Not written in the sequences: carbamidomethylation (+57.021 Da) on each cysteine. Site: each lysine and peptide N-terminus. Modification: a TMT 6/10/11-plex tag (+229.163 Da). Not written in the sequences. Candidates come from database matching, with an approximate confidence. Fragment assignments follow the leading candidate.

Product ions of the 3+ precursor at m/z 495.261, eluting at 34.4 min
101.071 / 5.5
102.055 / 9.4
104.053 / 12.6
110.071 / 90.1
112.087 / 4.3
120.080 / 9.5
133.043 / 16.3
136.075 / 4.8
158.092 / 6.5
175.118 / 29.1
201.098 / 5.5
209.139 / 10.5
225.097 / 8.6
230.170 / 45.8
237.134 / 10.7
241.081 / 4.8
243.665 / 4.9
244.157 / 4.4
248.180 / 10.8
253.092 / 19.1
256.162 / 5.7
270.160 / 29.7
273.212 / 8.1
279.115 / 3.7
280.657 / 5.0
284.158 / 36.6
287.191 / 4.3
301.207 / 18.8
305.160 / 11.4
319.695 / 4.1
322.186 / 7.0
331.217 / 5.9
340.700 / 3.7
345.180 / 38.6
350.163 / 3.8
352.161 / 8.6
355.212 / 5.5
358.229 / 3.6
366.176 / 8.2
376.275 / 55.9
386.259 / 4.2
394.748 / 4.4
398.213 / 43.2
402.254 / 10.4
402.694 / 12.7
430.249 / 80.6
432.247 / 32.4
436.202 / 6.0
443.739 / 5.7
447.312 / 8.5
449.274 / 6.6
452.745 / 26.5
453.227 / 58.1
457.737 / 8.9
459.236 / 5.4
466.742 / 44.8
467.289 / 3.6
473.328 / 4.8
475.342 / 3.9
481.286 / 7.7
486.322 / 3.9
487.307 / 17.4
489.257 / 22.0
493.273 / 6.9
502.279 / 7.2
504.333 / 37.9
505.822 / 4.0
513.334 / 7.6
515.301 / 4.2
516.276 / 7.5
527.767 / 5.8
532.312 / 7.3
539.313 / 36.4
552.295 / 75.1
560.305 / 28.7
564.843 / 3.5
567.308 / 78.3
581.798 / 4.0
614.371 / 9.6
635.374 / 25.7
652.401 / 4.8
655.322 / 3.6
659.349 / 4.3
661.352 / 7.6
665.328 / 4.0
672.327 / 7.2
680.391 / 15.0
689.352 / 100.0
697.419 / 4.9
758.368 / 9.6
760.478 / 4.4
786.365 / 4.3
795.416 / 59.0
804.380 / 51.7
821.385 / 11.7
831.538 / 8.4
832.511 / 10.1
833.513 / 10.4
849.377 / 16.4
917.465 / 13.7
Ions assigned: y1 175.12, y2 322.19, y3 453.23, y4 552.30, y5 689.35, y5(2+) 345.18, y6 804.38, y6(2+) 402.69, y7 917.47, y7(2+) 459.24, y8(2+) 527.77, b1 301.21, b2 430.25, b3 567.31, b3(2+) 284.16, b4 680.39, b4(2+) 340.70, b5 795.42, b5(2+) 398.21, b6(2+) 466.74, b7(2+) 516.28, b8(2+) 581.80, y1-17 158.09, y2-17 305.16, y3-17 436.20, y5-17 672.33, y6-18 786.37, b6-18(2+) 457.74, a1 273.21, a2 402.25, a3 539.31, a4 652.40, parent-18(3+) 489.26, int HV-28 209.14, int DH-28 225.10, int HV 237.13, int DH 253.09, int MF 279.12, int DHV 352.16, int HLD 366.18, imm E 102.06, imm M 104.05, imm H 110.07, imm R-17 112.09, imm F 120.08, whole tag 230.17
Putative IDs:
* AEHLDHVMFR (99%)
PTMs: only the fixed ones; Monoisotopic mass: 1482.7605 Da; Matched intensity: 68%; Cleavages seen: 9 of 9; Measured neutral mass: 1482.761 Da

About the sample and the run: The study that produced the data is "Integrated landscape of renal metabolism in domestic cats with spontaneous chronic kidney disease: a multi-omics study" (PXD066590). The sample originates from Felis catus. Sample conditions: material: kidney cortex. enzyme=trypsin. The measurements were made on Orbitrap Fusion Lumos.